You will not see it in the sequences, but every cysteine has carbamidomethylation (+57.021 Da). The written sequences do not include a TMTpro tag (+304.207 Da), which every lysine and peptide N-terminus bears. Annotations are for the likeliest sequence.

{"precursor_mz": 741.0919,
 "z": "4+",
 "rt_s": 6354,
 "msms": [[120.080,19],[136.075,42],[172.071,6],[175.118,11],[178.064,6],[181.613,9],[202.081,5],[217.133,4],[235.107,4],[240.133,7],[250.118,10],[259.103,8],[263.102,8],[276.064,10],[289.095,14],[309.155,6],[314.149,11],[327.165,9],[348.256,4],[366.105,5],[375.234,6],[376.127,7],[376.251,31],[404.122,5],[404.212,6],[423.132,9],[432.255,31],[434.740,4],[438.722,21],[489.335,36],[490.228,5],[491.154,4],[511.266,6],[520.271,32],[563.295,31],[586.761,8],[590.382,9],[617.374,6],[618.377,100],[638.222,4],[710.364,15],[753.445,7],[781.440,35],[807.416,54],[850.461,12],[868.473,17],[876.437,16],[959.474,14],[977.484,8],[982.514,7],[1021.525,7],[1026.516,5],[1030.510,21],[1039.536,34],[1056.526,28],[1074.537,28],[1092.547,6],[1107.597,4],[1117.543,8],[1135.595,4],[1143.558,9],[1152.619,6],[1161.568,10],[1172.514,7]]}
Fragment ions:
m/z 175.118: y(1)
m/z 375.234: y(3)
m/z 432.255: y(4)
m/z 563.295: y(5)
m/z 710.364: y(6)
m/z 807.416: y(7)
m/z 404.212: y(7)^2
m/z 1172.514: y(10)
m/z 586.761: y(10)^2
m/z 376.251: b(1)
m/z 489.335: b(2)
m/z 618.377: b(3)
m/z 781.440: b(4)
m/z 868.473: b(5)
m/z 982.514: b(6)
m/z 1039.536: b(7)
m/z 1152.619: b(8)
m/z 876.437: y(8)-98
m/z 438.722: y(8)-98^2
m/z 977.484: y(9)-98
m/z 1074.537: y(10)-98
m/z 1161.568: y(11)-98
m/z 850.461: b(5)-18
m/z 1021.525: b(7)-18
m/z 1135.595: b(8)-17
m/z 348.256: a(1)
m/z 590.382: a(3)
m/z 753.445: a(4)
m/z 172.071: internal-NG
m/z 202.081: internal-SN
m/z 235.107: internal-FD-28
m/z 259.103: internal-SNG
m/z 263.102: internal-FD
m/z 276.064: internal-DC
m/z 289.095: internal-CQ
m/z 366.105: internal-PTS[Phospho]
m/z 376.127: internal-CQS
m/z 404.122: internal-DCQ
m/z 423.132: internal-FDC
m/z 491.154: internal-DCQS
m/z 120.080: F immonium
m/z 136.075: Y immonium
Proposed sequence: ALEYSNGIFDCQSPTS[Phospho]PFMGSLR (firm)
Modifications: phosphorylation on S16 | Monoisotopic mass: 2960.3410 Da | Precursor error: -0.9 ppm | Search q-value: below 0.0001 | Protein: Liprin-beta-1 (PPFIBP1, Q86W92) | Location: 25-47 | Residues the ladder does not order: F9-S13, P14-S16, S21-L22

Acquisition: Species of origin: Homo sapiens. Recorded for this sample: strain: RPE1; material: cells; tmt mix: wild type and Cdh1 mutant, barasertib and untreated. The enzyme used for digestion was trypsin. Instrument: Orbitrap Eclipse (fragmentation by HCD).